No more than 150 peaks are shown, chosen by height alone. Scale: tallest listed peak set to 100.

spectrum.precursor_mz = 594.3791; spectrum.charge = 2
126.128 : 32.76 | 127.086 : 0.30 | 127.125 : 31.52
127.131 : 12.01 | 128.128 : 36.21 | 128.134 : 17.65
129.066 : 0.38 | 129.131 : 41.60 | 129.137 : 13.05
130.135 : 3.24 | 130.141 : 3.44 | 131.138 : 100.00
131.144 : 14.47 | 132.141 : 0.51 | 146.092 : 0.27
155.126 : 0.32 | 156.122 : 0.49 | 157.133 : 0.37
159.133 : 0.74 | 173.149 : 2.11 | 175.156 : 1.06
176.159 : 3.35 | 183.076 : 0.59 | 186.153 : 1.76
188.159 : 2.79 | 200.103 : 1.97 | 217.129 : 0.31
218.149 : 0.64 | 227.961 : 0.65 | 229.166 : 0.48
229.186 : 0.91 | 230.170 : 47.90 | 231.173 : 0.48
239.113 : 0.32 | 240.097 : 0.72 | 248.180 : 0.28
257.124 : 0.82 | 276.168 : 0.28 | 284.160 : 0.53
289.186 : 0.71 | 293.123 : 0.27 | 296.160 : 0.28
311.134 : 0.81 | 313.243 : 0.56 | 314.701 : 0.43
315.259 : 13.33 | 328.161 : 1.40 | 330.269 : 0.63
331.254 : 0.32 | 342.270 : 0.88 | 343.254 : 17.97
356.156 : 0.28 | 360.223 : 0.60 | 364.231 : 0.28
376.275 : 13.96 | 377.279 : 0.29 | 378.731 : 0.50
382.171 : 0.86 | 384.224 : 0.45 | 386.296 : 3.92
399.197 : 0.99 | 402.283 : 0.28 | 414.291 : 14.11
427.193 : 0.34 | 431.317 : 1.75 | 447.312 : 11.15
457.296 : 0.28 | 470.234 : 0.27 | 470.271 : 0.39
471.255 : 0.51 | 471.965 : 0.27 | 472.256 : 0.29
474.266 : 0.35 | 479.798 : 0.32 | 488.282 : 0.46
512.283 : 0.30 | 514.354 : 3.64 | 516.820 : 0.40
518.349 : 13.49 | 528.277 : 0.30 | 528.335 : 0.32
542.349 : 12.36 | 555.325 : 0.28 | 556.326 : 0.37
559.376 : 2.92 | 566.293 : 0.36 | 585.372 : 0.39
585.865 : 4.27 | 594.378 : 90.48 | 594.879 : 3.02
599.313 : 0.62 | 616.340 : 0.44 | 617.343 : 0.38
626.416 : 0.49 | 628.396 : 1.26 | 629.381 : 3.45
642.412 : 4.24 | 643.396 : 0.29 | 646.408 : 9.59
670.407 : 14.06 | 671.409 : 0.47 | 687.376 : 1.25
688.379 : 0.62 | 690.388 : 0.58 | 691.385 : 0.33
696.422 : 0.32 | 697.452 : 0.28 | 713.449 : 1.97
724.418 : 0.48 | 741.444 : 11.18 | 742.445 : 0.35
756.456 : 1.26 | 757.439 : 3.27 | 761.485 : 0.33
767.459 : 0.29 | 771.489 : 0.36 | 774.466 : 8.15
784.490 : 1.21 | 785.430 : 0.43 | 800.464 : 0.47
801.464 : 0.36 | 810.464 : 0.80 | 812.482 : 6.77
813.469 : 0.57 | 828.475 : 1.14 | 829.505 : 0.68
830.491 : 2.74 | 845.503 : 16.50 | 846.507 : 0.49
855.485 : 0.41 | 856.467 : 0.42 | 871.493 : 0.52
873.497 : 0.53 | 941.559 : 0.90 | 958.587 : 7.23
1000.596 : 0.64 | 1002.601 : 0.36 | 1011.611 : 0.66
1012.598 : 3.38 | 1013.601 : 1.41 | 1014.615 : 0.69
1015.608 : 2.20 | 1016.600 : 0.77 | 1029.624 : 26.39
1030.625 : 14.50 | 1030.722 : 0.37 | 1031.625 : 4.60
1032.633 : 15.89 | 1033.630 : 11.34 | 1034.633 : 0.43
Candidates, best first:
1) [TMT6plex]-LAQQAAK[TMT6plex] (confidence 0.99)
PTMs: a TMT 6/10/11-plex tag on the N-terminus and a TMT 6/10/11-plex tag on K7; Bond coverage: 6 of 6; Residues whose order the peaks leave open: none
Annotated peaks:
126.128 tag reporter
127.125 tag reporter
127.131 tag reporter
128.128 tag reporter
128.134 tag reporter
129.131 tag reporter
129.137 tag reporter
130.135 tag reporter
130.141 tag reporter
131.138 tag reporter
131.144 tag reporter
132.141 tag reporter iso1
200.103 internal AQ
230.170 intact tag
231.173 intact tag iso1
257.124 internal QQ
315.259 a1
328.161 internal AQQ
343.254 b1
376.275 y1
377.279 y1 iso1
386.296 a2
399.197 internal AQQA
414.291 b2
447.312 y2
514.354 a3
518.349 y3
542.349 b3
585.372 parent-H2O^2
585.865 parent-NH3^2
594.378 parent^2
594.879 parent^2 iso1
628.396 y4-H2O
629.381 y4-NH3
642.412 a4
646.408 y4
670.407 b4
671.409 b4 iso1
713.449 a5
724.418 b5-NH3
741.444 b5
742.445 b5 iso1
757.439 y5-NH3
774.466 y5
784.490 a6
812.482 b6
828.475 y6-NH3
845.503 y6
846.507 y6 iso1

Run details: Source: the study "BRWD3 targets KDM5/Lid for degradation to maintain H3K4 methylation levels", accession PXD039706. The biological source of the sample is Drosophila melanogaster. 18-24 h embryos lysed in NP40 buffer; anti-HA magnetic bead IP; methanol/chloroform precipitation, trypsin digestion, TMT10plex labelling, pooled; MudPIT (C18/SCX) nanoLC-MS/MS with data-dependent HCD on Orbitrap. Experimental condition: material: embryos; time: 18-24 h after egg laying; extract: anti-HA immunoprecipitation; mixed conditions: BRWD3-HA IP and Oregon-R control IP, 3 replicates each. Digestion: trypsin. Acquired on Orbitrap Fusion with HCD.